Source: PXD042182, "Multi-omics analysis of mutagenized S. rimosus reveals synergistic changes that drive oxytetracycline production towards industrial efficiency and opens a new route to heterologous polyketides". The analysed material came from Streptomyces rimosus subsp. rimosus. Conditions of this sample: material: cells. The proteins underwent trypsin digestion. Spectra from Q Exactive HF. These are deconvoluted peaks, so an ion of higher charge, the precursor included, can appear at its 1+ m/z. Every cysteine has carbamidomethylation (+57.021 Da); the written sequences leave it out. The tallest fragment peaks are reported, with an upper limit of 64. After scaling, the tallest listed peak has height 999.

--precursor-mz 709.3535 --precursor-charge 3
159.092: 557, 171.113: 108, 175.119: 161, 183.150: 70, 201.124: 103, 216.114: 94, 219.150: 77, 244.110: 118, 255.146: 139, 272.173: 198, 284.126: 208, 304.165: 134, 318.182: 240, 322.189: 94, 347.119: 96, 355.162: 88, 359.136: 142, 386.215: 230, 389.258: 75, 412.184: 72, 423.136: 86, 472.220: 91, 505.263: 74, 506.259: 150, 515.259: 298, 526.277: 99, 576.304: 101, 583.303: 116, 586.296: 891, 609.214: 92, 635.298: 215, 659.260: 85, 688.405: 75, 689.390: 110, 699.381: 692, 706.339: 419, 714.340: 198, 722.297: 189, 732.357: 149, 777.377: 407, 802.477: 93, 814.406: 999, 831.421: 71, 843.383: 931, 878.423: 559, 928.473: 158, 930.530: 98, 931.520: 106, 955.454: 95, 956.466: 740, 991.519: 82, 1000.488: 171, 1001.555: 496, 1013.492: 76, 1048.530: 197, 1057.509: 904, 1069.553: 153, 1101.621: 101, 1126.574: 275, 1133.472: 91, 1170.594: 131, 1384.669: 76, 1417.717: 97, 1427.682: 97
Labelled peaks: 175.119 (y1 +R), 272.173 (y2 +P), 386.215 (y3 +N), 515.259 (y4 +E), 586.296 (y5 +A), 699.381 (y6 +I), 814.406 (y7 +D), 1000.488 (y8 +W), 1057.509 (y9 +G), 1170.594 (y10 +L), 322.189 (b3 +IAH), 526.277 (b5 +GF), 583.303 (b6 +G), 714.340 (b7 +M), 843.383 (b8 +E), 956.466 (b9 +L), 1069.553 (b10 +L), 1126.574 (b11 +G), 1427.682 (b13 +WD), 255.146 (y2-17), 928.473 (a9), 171.113 (internal LG), 216.114 (internal GW-28), 244.110 (internal GW), 359.136 (internal GWD), 412.184 (internal AENP), 472.220 (internal LGWD), 159.092 (W immonium)
First choice: IAHGFGMELLGWDIAENPR, probability 99%
Backbone bonds with an ion: 15 of 18
Protein's organism: Streptomyces rimosus